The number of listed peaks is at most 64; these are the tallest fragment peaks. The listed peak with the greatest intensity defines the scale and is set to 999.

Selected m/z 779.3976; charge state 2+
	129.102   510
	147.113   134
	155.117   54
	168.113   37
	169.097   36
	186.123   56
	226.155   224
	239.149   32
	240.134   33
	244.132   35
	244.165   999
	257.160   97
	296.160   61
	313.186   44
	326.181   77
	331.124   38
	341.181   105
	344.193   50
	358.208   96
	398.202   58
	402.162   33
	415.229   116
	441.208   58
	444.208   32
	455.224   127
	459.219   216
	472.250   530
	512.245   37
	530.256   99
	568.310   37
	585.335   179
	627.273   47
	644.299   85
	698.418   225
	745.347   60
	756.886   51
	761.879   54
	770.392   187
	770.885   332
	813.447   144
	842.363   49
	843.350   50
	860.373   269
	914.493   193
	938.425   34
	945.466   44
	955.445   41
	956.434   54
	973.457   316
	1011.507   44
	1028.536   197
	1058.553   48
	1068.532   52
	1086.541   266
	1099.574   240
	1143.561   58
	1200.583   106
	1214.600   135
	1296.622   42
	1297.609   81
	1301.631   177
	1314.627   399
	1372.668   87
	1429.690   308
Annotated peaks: 244.165 [y2], 472.250 [y5], 129.102 [y1-H2O], 1314.627 [b14], 770.885 [prec-NH3++], 973.457 [b10], 1429.690 [y15], 860.373 [b9], 1086.541 [b11], 1099.574 [y11], 698.418 [y7], 226.155 [y2-H2O], 459.219 [b5], 1028.536 [y10], 914.493 [y9], 770.392 [prec-H2O++], 585.335 [y6], 1301.631 [y13], 813.447 [y8], 1214.600 [y12], 147.113 [y1], 455.224 [y5-NH3], 415.229 [y4], 1200.583 [b13], 341.181 [y3-NH3], 530.256 [b6], 257.160 [b3], 358.208 [y3], 1372.668 [y14], 644.299 [b7], 1297.609 [b14-NH3], 326.181 [b4-H2O], 745.347 [b8], 441.208 [b5-H2O], 1143.561 [b12], 398.202 [y4-NH3], 186.123 [b2], 956.434 [b10-NH3], 1068.532 [b11-H2O], 344.193 [b4], 843.350 [b9-NH3], 842.363 [b9-H2O], 1058.553 [a11], 627.273 [b7-NH3], 1011.507 [y10-NH3], 945.466 [a10], 1296.622 [b14-H2O], 955.445 [b10-H2O], 331.124 [int. NTD], 568.310 [y6-NH3], 512.245 [b6-H2O], 168.113 [b2-H2O], 169.097 [b2-NH3], 402.162 [int. DANT], 240.134 [b3-NH3], 444.208 [int. NTDL], 239.149 [b3-H2O]
Call: KGASDANTDLIGGNPK
Confidence: high
Mods: none
Formula: C64H108N20O25
Theoretical neutral mass: 1556.7794 Da
Matched intensity: 96%
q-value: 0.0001
Protein: Monocarboxylate transporter 1 (SLC16A1, Q3MHW6)
Location: 224-239
Order not shown by the fragments: none

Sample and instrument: Sample organism: Bos taurus. Sample details: material: rod outer segment membranes. Digestion: trypsin. Acquisition: HCD on Orbitrap Exploris 480.